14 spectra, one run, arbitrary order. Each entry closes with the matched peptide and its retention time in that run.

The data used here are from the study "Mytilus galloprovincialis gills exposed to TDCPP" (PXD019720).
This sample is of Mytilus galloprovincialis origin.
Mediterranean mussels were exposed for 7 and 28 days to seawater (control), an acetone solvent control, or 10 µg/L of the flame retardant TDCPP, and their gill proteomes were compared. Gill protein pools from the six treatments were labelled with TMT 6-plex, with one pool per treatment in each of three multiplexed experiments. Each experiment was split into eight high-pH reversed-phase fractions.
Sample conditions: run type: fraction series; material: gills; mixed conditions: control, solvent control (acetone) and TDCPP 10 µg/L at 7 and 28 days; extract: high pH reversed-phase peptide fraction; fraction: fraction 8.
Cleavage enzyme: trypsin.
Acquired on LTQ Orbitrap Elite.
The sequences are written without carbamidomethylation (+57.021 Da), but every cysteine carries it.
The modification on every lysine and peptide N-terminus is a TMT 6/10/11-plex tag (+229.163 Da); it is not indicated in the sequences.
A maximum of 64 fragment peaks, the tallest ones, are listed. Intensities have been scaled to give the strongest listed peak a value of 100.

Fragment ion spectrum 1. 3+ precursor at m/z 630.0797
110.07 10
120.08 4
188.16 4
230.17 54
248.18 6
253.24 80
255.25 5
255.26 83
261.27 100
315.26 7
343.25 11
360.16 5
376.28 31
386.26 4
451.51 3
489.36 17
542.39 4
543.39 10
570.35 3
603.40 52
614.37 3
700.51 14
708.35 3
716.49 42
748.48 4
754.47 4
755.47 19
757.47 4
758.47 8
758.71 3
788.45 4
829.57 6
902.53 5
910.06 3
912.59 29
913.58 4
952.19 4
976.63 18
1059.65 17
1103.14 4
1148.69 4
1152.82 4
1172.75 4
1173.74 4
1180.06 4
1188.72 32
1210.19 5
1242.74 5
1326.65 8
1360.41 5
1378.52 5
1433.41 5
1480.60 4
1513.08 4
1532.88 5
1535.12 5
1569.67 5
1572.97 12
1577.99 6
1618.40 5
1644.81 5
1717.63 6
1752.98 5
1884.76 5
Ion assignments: 376.28 -> y1+ +K | 489.36 -> y2+ +I | 603.40 -> y3+ +N | 716.49 -> y4+ +I | 829.57 -> y5+ +I | 976.63 -> y6+ +F | 1188.72 -> y8+ +PD | 343.25 -> b1+ +L | 700.51 -> b2+ +K | 912.59 -> b4+ +PD | 1059.65 -> b5+ +F | 1172.75 -> b6+ +I | 315.26 -> a1+ | 360.16 -> int(PDF) | 570.35 -> int(KPD) | 120.08 -> imm. F | 230.17 -> tag ion
Peptide call: LKPDFIINIK (prob. 0.99)
Elution time: 154.8 minutes

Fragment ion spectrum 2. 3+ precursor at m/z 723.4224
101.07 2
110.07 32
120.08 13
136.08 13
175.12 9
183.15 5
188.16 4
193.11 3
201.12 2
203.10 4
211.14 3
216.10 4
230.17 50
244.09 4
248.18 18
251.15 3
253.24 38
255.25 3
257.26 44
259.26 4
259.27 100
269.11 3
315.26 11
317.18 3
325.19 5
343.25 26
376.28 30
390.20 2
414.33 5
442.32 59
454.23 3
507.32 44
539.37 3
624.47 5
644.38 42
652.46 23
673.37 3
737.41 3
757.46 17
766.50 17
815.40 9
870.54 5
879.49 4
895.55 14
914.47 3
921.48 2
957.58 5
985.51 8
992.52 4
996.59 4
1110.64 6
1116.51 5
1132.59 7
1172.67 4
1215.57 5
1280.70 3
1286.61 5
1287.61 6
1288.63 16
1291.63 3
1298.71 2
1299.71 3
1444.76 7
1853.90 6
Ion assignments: 376.28 -> y1+ +K | 507.32 -> y2+ +M | 644.38 -> y3+ +H | 757.46 -> y4+ +L | 870.54 -> y5+ +L | 957.58 -> y6+ +S | 1172.67 -> y9+ +GGT | 343.25 -> b1+ +L | 442.32 -> b2+ +V | 539.37 -> b3+ +P | 652.46 -> b4+ +L | 766.50 -> b5+ +N | 895.55 -> b6+ +E | 996.59 -> b7+ +T | 1110.64 -> b9+ +GG | 1298.71 -> b11+ +TS | 1280.70 -> b11-H2O+ | 315.26 -> a1+ | 414.33 -> a2+ | 624.47 -> a4+ | 183.15 -> int(PL-CO) | 201.12 -> int(SL) | 211.14 -> int(PL) | 216.10 -> int(TGG) | 244.09 -> int(NE) | 251.15 -> int(LH) | 269.11 -> int(HM) | 325.19 -> int(PLN) | 454.23 -> int(PLNE) | 110.07 -> imm. H | 230.17 -> tag ion | 1299.71 -> b11+ isotope
Peptide call: LVPLNETGGTSLLHMK (prob. 0.99)
Elution time: 148.6 minutes

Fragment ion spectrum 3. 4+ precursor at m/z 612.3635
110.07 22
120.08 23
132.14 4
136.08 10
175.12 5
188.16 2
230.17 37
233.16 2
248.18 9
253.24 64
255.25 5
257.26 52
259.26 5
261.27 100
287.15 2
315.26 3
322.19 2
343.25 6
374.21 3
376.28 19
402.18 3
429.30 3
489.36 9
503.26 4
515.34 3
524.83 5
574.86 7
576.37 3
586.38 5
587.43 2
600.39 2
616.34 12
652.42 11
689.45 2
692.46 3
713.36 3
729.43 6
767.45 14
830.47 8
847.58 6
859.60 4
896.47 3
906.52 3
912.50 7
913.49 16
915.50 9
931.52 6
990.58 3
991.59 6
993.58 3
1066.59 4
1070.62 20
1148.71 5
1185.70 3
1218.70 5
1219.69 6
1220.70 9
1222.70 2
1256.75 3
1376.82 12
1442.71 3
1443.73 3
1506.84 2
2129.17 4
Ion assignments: 376.28 -> y1+ +K | 489.36 -> y2+ +I | 652.42 -> y3+ +Y | 767.45 -> y4+ +D | 1070.62 -> y6+ +FR | 587.43 -> b1+ +K | 847.58 -> b3+ +FL | 1148.71 -> b6+ +VSD | 574.86 -> b6++ | 1376.82 -> b8+ +ID | 906.52 -> y5-NH3+ | 120.08 -> imm. F | 136.08 -> imm. Y | 230.17 -> tag ion
Peptide call: KFLVSDIDFRDYIK (prob. 0.99)
Elution time: 168.8 minutes

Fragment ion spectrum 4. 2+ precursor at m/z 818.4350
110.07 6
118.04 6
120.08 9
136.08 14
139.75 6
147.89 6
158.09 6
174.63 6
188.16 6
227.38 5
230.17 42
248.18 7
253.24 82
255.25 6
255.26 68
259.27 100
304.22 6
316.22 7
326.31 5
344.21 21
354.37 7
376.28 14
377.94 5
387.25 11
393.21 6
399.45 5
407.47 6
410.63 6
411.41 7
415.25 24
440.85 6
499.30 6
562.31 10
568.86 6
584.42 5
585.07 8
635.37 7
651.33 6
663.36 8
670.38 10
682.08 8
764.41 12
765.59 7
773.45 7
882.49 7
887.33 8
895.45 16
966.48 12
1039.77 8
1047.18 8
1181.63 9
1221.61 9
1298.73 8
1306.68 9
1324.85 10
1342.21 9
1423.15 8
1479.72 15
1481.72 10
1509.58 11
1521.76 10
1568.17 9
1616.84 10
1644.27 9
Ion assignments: 376.28 -> y1+ +K | 670.38 -> y3+ +YM | 1221.61 -> y8+ | 344.21 -> b1+ +N | 415.25 -> b2+ +A | 562.31 -> b3+ +F | 663.36 -> b4+ +T | 764.41 -> b5+ +T | 895.45 -> b6+ +M | 966.48 -> b7+ +A | 316.22 -> a1+ | 387.25 -> a2+ | 635.37 -> a4+ | 120.08 -> imm. F | 136.08 -> imm. Y | 230.17 -> tag ion
Peptide call: NAFTTMAYMK (prob. 0.99)
Elution time: 139.7 minutes

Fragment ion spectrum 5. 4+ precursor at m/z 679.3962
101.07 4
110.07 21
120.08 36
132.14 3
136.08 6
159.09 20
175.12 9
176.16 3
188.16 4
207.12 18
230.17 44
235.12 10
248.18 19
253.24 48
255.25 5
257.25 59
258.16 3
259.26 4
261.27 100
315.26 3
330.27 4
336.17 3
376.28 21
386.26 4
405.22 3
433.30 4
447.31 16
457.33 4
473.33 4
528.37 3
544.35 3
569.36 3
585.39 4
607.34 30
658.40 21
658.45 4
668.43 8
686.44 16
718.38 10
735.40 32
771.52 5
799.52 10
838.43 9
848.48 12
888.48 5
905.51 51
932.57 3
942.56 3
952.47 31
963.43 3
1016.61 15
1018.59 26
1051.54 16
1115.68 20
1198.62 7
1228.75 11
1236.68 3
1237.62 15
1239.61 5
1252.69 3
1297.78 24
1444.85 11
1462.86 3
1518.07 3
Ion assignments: 376.28 -> y1+ +K | 447.31 -> y2+ +A | 607.34 -> y3+ +C | 735.40 -> y4+ +Q | 848.48 -> y5+ +I | 905.51 -> y6+ +G | 1018.59 -> y7+ +L | 1252.69 -> y9+ +PH | 1016.61 -> b5+ | 1115.68 -> b6+ +V | 1228.75 -> b7+ +I | 658.40 -> b8++ +S | 1462.86 -> b9+ +F | 718.38 -> y4-NH3+ | 888.48 -> y6-NH3+ | 1297.78 -> b8-H2O+ | 1444.85 -> b9-H2O+ | 207.12 -> int(PH-CO) | 235.12 -> int(PH) | 405.22 -> int(PHLG) | 101.07 -> imm. Q | 110.07 -> imm. H | 120.08 -> imm. F | 230.17 -> tag ion
Peptide call: VKDTNVISFPHLGIQCAK (prob. 0.99)
Elution time: 134.1 minutes

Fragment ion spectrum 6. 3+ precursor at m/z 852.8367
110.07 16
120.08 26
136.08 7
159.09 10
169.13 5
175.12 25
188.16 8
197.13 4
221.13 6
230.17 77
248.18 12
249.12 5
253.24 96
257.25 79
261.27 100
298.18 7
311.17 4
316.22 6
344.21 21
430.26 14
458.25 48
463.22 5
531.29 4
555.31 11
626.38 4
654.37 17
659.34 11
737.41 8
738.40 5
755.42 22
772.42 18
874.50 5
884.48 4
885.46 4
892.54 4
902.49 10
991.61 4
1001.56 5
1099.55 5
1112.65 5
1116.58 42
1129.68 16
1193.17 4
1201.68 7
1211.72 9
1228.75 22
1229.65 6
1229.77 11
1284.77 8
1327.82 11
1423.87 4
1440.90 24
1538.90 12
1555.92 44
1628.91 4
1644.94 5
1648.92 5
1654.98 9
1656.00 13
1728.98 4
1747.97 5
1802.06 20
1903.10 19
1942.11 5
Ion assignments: 175.12 -> y1+ +R | 531.29 -> y4+ +NIE | 659.34 -> y5+ +Q | 772.42 -> y6+ +L | 1129.68 -> y7+ +K | 1228.75 -> y8+ +V | 1327.82 -> y9+ +V | 1440.90 -> y10+ +I | 1555.92 -> y11+ +D | 1654.98 -> y12+ +V | 1802.06 -> y13+ +F | 1903.10 -> y14+ +T | 344.21 -> b1+ +N | 458.25 -> b2+ +N | 555.31 -> b3+ +P | 654.37 -> b4+ +V | 755.42 -> b5+ +T | 902.49 -> b6+ +F | 1001.56 -> b7+ +V | 1116.58 -> b8+ +D | 1229.65 -> b9+ +I | 1112.65 -> y7-NH3+ | 1211.72 -> y8-NH3+ | 1423.87 -> y10-NH3+ | 1538.90 -> y11-NH3+ | 737.41 -> b5-H2O+ | 738.40 -> b5-NH3+ | 884.48 -> b6-H2O+ | 885.46 -> b6-NH3+ | 1099.55 -> b8-NH3+ | 316.22 -> a1+ | 430.26 -> a2+ | 626.38 -> a4+ | 874.50 -> a6+ | 169.13 -> int(PV-CO) | 197.13 -> int(PV) | 221.13 -> int(TF-CO) | 249.12 -> int(TF) | 298.18 -> int(PVT) | 311.17 -> int(NPV) | 463.22 -> int(TFVD) | 120.08 -> imm. F | 230.17 -> tag ion
Peptide call: NNPVTFVDIVVKLQNIER (prob. 0.99)
Elution time: 207.4 minutes

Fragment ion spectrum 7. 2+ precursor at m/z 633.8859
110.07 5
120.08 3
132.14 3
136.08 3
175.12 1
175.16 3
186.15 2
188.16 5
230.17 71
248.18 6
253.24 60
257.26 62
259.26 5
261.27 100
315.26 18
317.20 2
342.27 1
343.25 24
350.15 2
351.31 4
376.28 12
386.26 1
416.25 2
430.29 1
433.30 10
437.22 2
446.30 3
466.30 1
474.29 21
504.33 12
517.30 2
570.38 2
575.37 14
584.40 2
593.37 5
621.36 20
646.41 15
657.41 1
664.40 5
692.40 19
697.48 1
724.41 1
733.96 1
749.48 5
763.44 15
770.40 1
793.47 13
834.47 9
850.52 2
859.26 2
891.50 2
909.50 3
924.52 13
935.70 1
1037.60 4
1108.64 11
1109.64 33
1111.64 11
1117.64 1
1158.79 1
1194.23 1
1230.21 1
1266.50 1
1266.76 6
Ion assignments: 376.28 -> y1+ +K | 433.30 -> y2+ +G | 504.33 -> y3+ +A | 575.37 -> y4+ +A | 646.41 -> y5+ +A | 793.47 -> y6+ +F | 924.52 -> y7+ +M | 343.25 -> b1+ +L | 474.29 -> b2+ +M | 621.36 -> b3+ +F | 692.40 -> b4+ +A | 763.44 -> b5+ +A | 834.47 -> b6+ +A | 891.50 -> b7+ +G | 315.26 -> a1+ | 446.30 -> a2+ | 593.37 -> a3+ | 664.40 -> a4+ | 1266.76 -> parent+ | 350.15 -> int(MFA) | 120.08 -> imm. F | 230.17 -> tag ion
Peptide call: LMFAAAGK (prob. 0.99)
Elution time: 128.9 minutes

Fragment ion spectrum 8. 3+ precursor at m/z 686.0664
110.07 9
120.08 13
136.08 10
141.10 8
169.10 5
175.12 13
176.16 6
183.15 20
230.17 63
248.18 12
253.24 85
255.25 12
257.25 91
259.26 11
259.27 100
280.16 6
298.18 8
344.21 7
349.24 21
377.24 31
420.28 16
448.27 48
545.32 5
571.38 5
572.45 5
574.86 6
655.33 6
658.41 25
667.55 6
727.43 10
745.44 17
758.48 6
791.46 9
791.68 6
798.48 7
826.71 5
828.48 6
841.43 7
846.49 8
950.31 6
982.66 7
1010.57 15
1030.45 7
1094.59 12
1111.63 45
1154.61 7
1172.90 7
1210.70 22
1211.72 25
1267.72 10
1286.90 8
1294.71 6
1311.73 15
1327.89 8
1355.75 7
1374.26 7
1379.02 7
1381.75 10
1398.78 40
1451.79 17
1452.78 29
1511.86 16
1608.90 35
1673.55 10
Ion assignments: 175.12 -> y1+ +R | 1010.57 -> y6+ | 1111.63 -> y7+ +T | 1210.70 -> y8+ +V | 1311.73 -> y9+ +T | 1398.78 -> y10+ +S | 1511.86 -> y11+ +I | 1608.90 -> y12+ +P | 377.24 -> b1+ +F | 448.27 -> b2+ +A | 545.32 -> b3+ +P | 658.41 -> b4+ +I | 745.44 -> b5+ +S | 846.49 -> b6+ +T | 791.46 -> y4-NH3+ | 1094.59 -> y7-NH3+ | 1294.71 -> y9-NH3+ | 1381.75 -> y10-NH3+ | 727.43 -> b5-H2O+ | 828.48 -> b6-H2O+ | 349.24 -> a1+ | 420.28 -> a2+ | 280.16 -> int(PIS-H2O) | 298.18 -> int(PIS) | 120.08 -> imm. F | 230.17 -> tag ion
Peptide call: FAPISTVTTTEFKR (prob. 0.99)
Elution time: 132.0 minutes

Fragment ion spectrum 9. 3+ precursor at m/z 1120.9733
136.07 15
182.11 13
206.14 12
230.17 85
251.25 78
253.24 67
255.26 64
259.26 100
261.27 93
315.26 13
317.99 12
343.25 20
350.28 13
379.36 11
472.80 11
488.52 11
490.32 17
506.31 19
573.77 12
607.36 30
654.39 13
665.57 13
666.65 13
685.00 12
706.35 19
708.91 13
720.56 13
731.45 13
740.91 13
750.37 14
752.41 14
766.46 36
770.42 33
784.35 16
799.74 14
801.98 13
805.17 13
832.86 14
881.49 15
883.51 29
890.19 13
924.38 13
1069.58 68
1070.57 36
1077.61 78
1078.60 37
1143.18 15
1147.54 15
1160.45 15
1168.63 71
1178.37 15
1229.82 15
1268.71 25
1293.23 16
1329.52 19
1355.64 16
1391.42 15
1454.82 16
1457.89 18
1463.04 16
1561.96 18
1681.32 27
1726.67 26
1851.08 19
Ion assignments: 490.32 -> y2+ +NK | 766.46 -> y4+ +IY | 881.49 -> y5+ +D | 1077.61 -> y7+ +PV | 343.25 -> b1+ +L | 506.31 -> b2+ +Y | 607.36 -> b3+ +T | 770.42 -> b4+ +Y | 883.51 -> b5+ +I | 1069.58 -> b7+ +GE | 1168.63 -> b8+ +V | 752.41 -> b4-H2O+ | 315.26 -> a1+ | 136.07 -> imm. Y | 230.17 -> tag ion
Peptide call: LYTYIGEVVVSVNPYKPVDIYNK (prob. 0.99)
Elution time: 212.4 minutes

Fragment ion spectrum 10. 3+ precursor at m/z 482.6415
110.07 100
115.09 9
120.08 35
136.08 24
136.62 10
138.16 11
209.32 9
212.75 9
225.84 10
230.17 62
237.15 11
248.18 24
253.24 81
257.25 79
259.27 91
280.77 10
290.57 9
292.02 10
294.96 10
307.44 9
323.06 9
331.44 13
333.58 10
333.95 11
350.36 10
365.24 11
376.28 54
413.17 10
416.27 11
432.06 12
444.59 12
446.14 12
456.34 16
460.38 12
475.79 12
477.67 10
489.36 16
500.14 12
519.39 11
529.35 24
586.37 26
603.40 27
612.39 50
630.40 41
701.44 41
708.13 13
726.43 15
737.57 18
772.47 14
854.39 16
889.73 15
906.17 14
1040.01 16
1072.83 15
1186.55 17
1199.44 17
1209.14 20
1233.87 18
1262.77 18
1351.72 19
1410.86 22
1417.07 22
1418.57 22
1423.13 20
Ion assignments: 376.28 -> y1+ +K | 489.36 -> y2+ +L | 603.40 -> y3+ +N | 416.27 -> b2+ +SV | 529.35 -> b3+ +L | 630.40 -> b4+ +T | 701.44 -> b5+ +A | 772.47 -> b6+ +A | 586.37 -> y3-NH3+ | 612.39 -> b4-H2O+ | 230.17 -> tag ion
Peptide call: SVLTAAANLK (prob. 0.99)
Elution time: 126.3 minutes

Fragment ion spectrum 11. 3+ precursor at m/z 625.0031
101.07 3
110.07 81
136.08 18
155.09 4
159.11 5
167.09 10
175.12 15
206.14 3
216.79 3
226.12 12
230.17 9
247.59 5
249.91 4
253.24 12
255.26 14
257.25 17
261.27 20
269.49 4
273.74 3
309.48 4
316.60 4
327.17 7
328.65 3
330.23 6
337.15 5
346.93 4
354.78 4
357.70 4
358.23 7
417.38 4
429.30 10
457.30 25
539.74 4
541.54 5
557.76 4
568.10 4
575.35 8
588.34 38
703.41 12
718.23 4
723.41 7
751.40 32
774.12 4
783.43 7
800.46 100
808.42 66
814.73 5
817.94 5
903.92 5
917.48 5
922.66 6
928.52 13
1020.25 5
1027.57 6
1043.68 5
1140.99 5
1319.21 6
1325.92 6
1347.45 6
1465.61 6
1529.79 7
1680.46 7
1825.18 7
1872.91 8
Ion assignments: 175.12 -> y1+ +R | 575.35 -> y5+ | 703.41 -> y6+ +Q | 800.46 -> y7+ +P | 928.52 -> y8+ +Q | 358.23 -> b2+ +GA | 457.30 -> b3+ +V | 588.34 -> b4+ +M | 751.40 -> b5+ +Y | 808.42 -> b6+ +G | 783.43 -> y7-NH3+ | 330.23 -> a2+ | 429.30 -> a3+ | 723.41 -> a5+ | 226.12 -> int(QP) | 327.17 -> int(PQT) | 101.07 -> imm. Q | 110.07 -> imm. H | 136.08 -> imm. Y | 230.17 -> tag ion
Peptide call: GAVMYGHQPQTISVR (prob. 0.99)
Elution time: 80.1 minutes

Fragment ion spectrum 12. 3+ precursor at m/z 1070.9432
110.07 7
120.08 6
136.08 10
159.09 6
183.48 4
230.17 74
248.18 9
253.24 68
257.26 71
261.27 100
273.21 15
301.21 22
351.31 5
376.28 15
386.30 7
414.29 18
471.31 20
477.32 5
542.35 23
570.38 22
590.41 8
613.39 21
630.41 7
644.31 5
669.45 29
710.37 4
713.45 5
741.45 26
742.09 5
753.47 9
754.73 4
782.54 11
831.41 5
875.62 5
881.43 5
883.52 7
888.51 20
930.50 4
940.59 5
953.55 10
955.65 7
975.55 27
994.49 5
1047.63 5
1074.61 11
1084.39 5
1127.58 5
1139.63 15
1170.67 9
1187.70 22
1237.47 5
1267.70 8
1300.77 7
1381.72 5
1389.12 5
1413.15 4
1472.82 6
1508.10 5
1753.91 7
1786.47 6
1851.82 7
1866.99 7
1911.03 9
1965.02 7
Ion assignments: 376.28 -> y1+ +K | 477.32 -> y2+ +T | 590.41 -> y3+ +L | 753.47 -> y4+ +Y | 953.55 -> y6+ +AE | 1139.63 -> y7+ +W | 1267.70 -> y8+ +Q | 1381.72 -> y9+ +N | 1911.03 -> y12+ +GDK | 301.21 -> b1+ +A | 414.29 -> b2+ +L | 542.35 -> b3+ +Q | 613.39 -> b4+ +A | 741.45 -> b5+ +Q | 888.51 -> b6+ +F | 975.55 -> b7+ +S | 1074.61 -> b8+ +V | 1187.70 -> b9+ +L | 1300.77 -> b10+ +L | 1472.82 -> b12+ +GD | 1170.67 -> b9-NH3+ | 273.21 -> a1+ | 386.30 -> a2+ | 713.45 -> a5+ | 120.08 -> imm. F | 136.08 -> imm. Y | 159.09 -> imm. W | 230.17 -> tag ion
Peptide call: ALQAQFSVLLGDKNQWAEYLTK (prob. 0.99)
Elution time: 219.0 minutes

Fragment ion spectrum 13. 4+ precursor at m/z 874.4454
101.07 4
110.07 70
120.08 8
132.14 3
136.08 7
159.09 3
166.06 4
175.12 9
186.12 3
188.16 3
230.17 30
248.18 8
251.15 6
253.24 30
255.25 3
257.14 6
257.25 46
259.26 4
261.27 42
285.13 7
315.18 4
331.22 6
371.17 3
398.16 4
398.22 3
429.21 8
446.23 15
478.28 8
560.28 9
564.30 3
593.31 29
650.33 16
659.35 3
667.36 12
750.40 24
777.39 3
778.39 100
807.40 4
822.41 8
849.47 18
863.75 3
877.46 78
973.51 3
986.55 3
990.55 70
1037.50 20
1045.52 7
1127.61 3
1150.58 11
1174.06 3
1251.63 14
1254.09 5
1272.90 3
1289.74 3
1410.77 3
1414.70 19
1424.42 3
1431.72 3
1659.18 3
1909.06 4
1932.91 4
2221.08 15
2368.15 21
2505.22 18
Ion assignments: 175.12 -> y1+ +R | 446.23 -> y4+ +PSS | 560.28 -> y5+ +N | 659.35 -> y6+ +V | 822.41 -> y7+ +Y | 1037.50 -> y9+ +SQ | 1150.58 -> y10+ +L | 1251.63 -> y11+ +T | 1414.70 -> y12+ +Y | 1045.52 -> y16++ | 2221.08 -> y17+ +M | 2368.15 -> y18+ +F | 2505.22 -> y19+ +H | 331.22 -> b1+ +T | 478.28 -> b2+ +F | 593.31 -> b3+ +D | 650.33 -> b4+ +G | 778.39 -> b5+ +Q | 877.46 -> b6+ +V | 990.55 -> b7+ +L | 1127.61 -> b8+ +H | 564.30 -> b8++ | 429.21 -> y4-NH3+ | 973.51 -> b7-NH3+ | 750.40 -> a5+ | 849.47 -> a6+ | 251.15 -> int(LH) | 257.14 -> int(HF-CO) | 285.13 -> int(HF) | 398.22 -> int(LHF) | 101.07 -> imm. Q | 110.07 -> imm. H | 120.08 -> imm. F | 136.08 -> imm. Y | 230.17 -> tag ion
Peptide call: TFDGQVLHFMGTCKYTLSQYVNPSSR (prob. 0.99)
Elution time: 173.3 minutes

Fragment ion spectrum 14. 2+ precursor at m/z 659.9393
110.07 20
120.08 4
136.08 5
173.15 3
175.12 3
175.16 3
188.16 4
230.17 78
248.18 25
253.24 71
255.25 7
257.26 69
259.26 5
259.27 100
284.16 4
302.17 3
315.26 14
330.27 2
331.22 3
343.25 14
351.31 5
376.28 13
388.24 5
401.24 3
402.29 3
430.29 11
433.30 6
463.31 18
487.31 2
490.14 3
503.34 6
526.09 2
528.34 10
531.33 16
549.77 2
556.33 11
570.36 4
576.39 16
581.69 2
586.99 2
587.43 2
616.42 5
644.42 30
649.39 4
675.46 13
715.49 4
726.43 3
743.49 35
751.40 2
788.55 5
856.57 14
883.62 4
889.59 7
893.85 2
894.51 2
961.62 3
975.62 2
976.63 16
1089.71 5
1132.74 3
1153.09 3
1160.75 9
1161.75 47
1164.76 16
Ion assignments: 376.28 -> y1+ +K | 463.31 -> y2+ +S | 576.39 -> y3+ +I | 675.46 -> y4+ +V | 788.55 -> y5+ +L | 889.59 -> y6+ +T | 976.63 -> y7+ +S | 343.25 -> b1+ +L | 430.29 -> b2+ +S | 531.33 -> b3+ +T | 644.42 -> b4+ +L | 743.49 -> b5+ +V | 856.57 -> b6+ +I | 315.26 -> a1+ | 402.29 -> a2+ | 503.34 -> a3+ | 616.42 -> a4+ | 715.49 -> a5+ | 284.16 -> int(STL-H2O) | 302.17 -> int(STL) | 401.24 -> int(STLV) | 230.17 -> tag ion
Peptide call: LSTLVISK (prob. 0.99)
Elution time: 136.2 minutes